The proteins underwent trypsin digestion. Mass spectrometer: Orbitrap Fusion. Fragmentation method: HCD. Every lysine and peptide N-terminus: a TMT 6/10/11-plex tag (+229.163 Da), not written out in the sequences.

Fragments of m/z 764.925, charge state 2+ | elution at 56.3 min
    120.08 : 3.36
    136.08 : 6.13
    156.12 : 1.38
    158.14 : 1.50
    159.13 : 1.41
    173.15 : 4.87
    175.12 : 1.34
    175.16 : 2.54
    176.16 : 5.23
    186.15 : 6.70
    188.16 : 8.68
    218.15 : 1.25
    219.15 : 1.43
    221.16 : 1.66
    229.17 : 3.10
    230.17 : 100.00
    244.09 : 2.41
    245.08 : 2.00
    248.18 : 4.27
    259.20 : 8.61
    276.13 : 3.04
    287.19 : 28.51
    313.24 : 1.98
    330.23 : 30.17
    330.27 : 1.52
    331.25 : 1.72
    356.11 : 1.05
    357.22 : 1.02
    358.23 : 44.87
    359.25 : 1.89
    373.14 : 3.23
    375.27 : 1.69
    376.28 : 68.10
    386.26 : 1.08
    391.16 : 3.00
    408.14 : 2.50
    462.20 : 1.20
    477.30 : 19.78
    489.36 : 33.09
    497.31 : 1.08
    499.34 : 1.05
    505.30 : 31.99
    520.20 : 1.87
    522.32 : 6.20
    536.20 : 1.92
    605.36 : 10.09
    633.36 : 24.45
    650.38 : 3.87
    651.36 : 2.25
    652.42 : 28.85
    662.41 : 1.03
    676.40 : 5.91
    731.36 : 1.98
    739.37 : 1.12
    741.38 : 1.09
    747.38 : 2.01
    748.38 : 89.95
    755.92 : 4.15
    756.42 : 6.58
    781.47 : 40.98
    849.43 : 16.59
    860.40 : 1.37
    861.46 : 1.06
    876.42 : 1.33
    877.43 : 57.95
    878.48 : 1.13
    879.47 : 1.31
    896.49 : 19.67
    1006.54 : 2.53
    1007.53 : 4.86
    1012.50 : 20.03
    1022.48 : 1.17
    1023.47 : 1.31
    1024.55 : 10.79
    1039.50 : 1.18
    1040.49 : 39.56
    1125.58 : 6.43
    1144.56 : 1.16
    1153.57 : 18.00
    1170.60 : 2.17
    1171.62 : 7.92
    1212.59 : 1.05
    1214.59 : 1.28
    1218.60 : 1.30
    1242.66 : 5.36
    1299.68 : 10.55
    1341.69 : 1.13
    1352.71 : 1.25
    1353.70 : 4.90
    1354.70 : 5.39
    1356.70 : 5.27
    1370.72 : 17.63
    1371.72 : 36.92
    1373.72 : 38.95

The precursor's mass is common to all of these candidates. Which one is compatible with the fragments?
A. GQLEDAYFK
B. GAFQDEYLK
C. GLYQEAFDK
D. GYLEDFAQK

Candidate B, GAFQDEYLK. Matched b and y ions: 4 for A, 16 for B, 4 for C and 4 for D.

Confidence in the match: near certain
Annotated peaks: 376.28: y1, 489.36: y2, 652.42: y3, 781.47: y4, 896.49: y5, 1024.55: y6, 1171.62: y7, 1242.66: y8, 287.19: b1, 358.23: b2, 505.30: b3, 633.36: b4, 748.38: b5, 877.43: b6, 1040.49: b7, 1153.57: b8, 359.25: y1-NH3, 878.48: y5-H2O, 879.47: y5-NH3, 1006.54: y6-H2O, 1007.53: y6-NH3, 731.36: b5-NH3, 860.40: b6-NH3, 1022.48: b7-H2O, 1023.47: b7-NH3, 259.20: a1, 330.23: a2, 477.30: a3, 605.36: a4, 849.43: a6, 1012.50: a7, 1125.58: a8, 755.92: parent-H2O²⁺, 756.42: parent-NH3²⁺, 244.09: int QD, 245.08: int DE, 276.13: int FQ, 373.14: int QDE, 391.16: int FQD, 408.14: int DEY, 462.20: int AFQD, 520.20: int FQDE, 536.20: int QDEY, 120.08: Imm-F, 136.08: Imm-Y, 230.17: tag ion